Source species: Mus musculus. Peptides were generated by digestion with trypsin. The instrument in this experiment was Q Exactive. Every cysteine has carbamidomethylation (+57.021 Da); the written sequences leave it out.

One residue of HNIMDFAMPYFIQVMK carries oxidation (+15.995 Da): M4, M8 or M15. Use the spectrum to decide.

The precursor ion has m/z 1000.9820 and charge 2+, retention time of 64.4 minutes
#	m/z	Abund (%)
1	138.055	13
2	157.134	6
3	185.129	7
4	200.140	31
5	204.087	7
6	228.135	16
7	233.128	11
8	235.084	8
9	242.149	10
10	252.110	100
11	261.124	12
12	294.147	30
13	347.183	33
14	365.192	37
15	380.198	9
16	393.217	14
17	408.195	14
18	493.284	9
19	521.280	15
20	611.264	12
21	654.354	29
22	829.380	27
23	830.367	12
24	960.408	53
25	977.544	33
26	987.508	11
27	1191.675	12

The modified residue is M15: HNIMDFAMPYFIQVM(ox)K. M15 accounts for y2 at 294.147, y4 at 521.280 and b8 at 960.408, which M8 cannot do. Ion evidence (y2 at 294.147, b7 at 829.380 and b8 at 960.408) fits M15, not M4.

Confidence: 99%
Fragment annotation:
252.110	b2
960.408	b8
365.192	b3
347.183	b3-H2O
977.544	y8-CH4SO
200.140	internal-NI-CO
294.147	y2
829.380	b7
228.135	internal-NI
521.280	y4
393.217	y3
408.195	internal-PYF
611.264	b5
261.124	internal-PY
233.128	internal-PY-CO
242.149	internal-IQ
235.084	b2-NH3